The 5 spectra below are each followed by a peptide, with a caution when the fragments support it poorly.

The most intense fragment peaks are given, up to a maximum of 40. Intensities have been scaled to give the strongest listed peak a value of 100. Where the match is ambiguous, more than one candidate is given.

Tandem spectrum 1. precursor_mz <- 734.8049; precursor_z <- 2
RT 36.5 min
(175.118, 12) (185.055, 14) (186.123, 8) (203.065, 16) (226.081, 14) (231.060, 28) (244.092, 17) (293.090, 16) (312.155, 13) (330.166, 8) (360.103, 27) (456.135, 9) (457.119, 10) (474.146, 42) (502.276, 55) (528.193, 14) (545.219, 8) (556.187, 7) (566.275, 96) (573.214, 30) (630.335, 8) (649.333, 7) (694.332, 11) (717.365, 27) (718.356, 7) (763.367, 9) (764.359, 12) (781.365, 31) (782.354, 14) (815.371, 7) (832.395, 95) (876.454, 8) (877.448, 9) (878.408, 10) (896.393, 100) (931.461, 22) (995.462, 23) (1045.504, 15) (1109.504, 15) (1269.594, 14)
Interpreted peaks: {"175.12": "y1", "203.07": "a2", "226.08": "internal EN-H2O", "231.06": "b2", "244.09": "internal EN", "360.10": "b3", "456.14": "b4-H2O", "457.12": "b4-NH3", "474.15": "b4", "502.28": "y4-CH4SO", "545.22": "a5", "556.19": "b5-NH3", "566.28": "y4", "573.21": "b5", "630.34": "y5-CH4SO", "694.33": "y5", "717.37": "y6-CH4SO", "781.37": "y6", "832.40": "y7-CH4SO", "896.39": "y7", "931.46": "y8-CH4SO", "995.46": "y8", "1045.50": "y9-CH4SO", "1109.50": "y9"}
Potential peptides:
- DDENVN[Deamidated]SQPFM[Oxidation]R [probable]
Calculated mass: 1467.5936 Da
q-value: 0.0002
Measured neutral mass: 1467.595 Da
Order not shown by the fragments: P9-M11

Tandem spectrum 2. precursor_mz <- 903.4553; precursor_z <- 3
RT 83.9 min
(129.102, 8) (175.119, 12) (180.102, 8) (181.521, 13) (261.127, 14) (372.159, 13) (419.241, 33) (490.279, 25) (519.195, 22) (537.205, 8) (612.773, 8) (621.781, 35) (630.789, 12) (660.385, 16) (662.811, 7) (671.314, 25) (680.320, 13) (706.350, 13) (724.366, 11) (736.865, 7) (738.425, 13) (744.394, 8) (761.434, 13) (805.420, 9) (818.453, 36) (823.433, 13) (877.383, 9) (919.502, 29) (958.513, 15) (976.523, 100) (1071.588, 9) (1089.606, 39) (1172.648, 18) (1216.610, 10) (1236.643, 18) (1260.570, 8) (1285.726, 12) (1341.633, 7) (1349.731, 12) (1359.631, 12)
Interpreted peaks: {"175.12": "y1", "261.13": "internal IM[Oxidation]", "419.24": "y3", "490.28": "y4", "519.20": "b4-H2O", "537.21": "b4", "621.78": "b11-H2O^2", "630.79": "b11^2", "660.39": "y6", "671.31": "b12-H2O^2", "680.32": "b12^2", "736.87": "b13^2", "761.43": "y7", "818.45": "y8", "877.38": "b7", "919.50": "y9", "958.51": "y10-H2O", "976.52": "y10", "1071.59": "y11-H2O", "1089.61": "y11", "1172.65": "y12-CH4SO", "1236.64": "y12", "1260.57": "b11", "1285.73": "y13-CH4SO", "1341.63": "b12-H2O", "1349.73": "y13", "1359.63": "b12"}
Potential peptides:
- EMLM[Dioxidation]PKDPNATVIM[Oxidation]LGTGTGIAPFR [probable]
- EM[Dioxidation]LMPKDPNATVIM[Oxidation]LGTGTGIAPFR [outside chance]
Calculated mass: 2707.3383 Da
Measured neutral mass: 2707.344 Da
Order not shown by the fragments: E1-M4, P5-D7, P8-T11, G20-I21, P23-F24

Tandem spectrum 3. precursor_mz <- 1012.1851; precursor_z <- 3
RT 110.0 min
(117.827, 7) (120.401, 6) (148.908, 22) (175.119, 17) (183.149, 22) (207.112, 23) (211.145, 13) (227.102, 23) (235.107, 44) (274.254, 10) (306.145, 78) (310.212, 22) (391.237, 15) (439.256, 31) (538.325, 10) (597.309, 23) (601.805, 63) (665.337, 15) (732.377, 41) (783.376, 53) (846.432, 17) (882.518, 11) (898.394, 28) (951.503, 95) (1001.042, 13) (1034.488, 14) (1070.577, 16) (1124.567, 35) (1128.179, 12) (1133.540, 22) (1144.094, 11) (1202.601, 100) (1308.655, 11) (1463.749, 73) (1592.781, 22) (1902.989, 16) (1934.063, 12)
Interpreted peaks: {"175.12": "y1", "183.15": "internal PI-CO", "207.11": "a2", "211.15": "internal PI", "227.10": "internal EP", "235.11": "b2", "306.15": "b3", "310.21": "internal LVP", "439.26": "internal PIVE", "597.31": "y5", "732.38": "y13^2", "783.38": "y7", "846.43": "y15^2", "898.39": "y8", "951.50": "y17^2", "1001.04": "y18^2", "1034.49": "b10", "1124.57": "y10", "1133.54": "b11", "1308.66": "y24^2", "1463.75": "y13", "1592.78": "y14"}
Potential peptides:
- YAAISQDN[Deamidated]GLVPIVEPEILLDGEHGIDR [favoured]
- YAAISQ[Deamidated]DNGLVPIVEPEILLDGEHGIDR [outside chance]
Measured neutral mass: 3033.533 Da

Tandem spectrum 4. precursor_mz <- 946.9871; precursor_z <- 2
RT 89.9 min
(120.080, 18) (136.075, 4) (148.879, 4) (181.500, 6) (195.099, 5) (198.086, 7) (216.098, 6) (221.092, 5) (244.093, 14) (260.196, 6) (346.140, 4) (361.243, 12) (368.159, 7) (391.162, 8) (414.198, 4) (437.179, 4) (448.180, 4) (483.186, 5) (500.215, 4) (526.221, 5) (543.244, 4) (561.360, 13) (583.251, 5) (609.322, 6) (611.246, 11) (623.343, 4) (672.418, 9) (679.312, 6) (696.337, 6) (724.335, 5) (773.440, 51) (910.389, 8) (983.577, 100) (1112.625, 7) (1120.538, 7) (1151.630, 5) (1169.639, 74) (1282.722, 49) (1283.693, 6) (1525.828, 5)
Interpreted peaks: {"120.08": "imm. F", "136.08": "imm. Y", "216.10": "internal N[Deamidated]Q-CO", "221.09": "b2", "244.09": "internal N[Deamidated]Q", "260.20": "y2", "361.24": "y3", "368.16": "b3", "391.16": "internal FN[Deamidated]Q", "414.20": "internal N[Deamidated]QIG", "448.18": "internal GFN[Deamidated]Q", "483.19": "b4", "561.36": "y5", "583.25": "a5", "611.25": "b5", "623.34": "internal PLPDTV", "696.34": "a6", "724.34": "b6", "773.44": "y7", "910.39": "b8", "983.58": "y9", "1112.63": "y10", "1120.54": "b10", "1151.63": "y11-H2O", "1169.64": "y11", "1282.72": "y12", "1525.83": "y14"}
Potential peptides:
- YGFN[Deamidated]QIGEPLPDTVTLK [probable]
Calculated mass: 1891.9567 Da
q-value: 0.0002
Measured neutral mass: 1891.960 Da
Order not shown by the fragments: Y1-G2, P9-L10, P11-D12, T13-V14, L16-K17

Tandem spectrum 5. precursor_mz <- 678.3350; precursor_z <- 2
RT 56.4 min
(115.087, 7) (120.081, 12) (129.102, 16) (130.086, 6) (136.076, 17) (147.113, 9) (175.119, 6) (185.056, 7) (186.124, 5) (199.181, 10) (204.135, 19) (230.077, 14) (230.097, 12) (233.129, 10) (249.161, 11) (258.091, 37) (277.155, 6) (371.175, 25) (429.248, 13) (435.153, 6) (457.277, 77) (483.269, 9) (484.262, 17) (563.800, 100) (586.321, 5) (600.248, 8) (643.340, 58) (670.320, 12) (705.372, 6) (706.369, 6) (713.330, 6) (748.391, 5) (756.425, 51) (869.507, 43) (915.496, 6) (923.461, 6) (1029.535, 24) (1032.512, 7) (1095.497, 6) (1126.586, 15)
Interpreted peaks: {"129.10": "y1-H2O", "130.09": "y1-NH3", "147.11": "y1", "186.12": "y2-H2O", "204.14": "y2", "230.08": "b2", "230.10": "internal PC[Carbamidomethyl]-CO", "258.09": "internal PC[Carbamidomethyl]", "371.18": "internal PC[Carbamidomethyl]L", "457.28": "y5", "484.26": "internal PC[Carbamidomethyl]LI", "563.80": "y11^2", "586.32": "y6", "600.25": "b5", "643.34": "y7", "670.32": "internal PC[Carbamidomethyl]LIGE", "713.33": "b6", "756.43": "y8", "869.51": "y9", "1029.54": "y10", "1126.59": "y11"}
Potential peptides:
- N[Deamidated]NPC[Carbamidomethyl]LIGEPGVGK [uncertain]
- NN[Deamidated]PC[Carbamidomethyl]LIGEPGVGK [uncertain]
Measured neutral mass: 1354.655 Da

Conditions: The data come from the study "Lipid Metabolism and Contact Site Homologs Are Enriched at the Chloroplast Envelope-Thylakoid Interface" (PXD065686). The sample under study is from Lathyrus oleraceus. The study asks how lipids move from the chloroplast envelope to the thylakoid membrane, testing for direct membrane contacts. Pea chloroplast membranes were split into inner envelope and thylakoid fractions and then separated on continuous sucrose gradients. Serial gradient fractions were profiled by proteomics to find proteins enriched in an intermediate-density membrane population. The proteins underwent trypsin digestion. Spectra from Orbitrap Eclipse.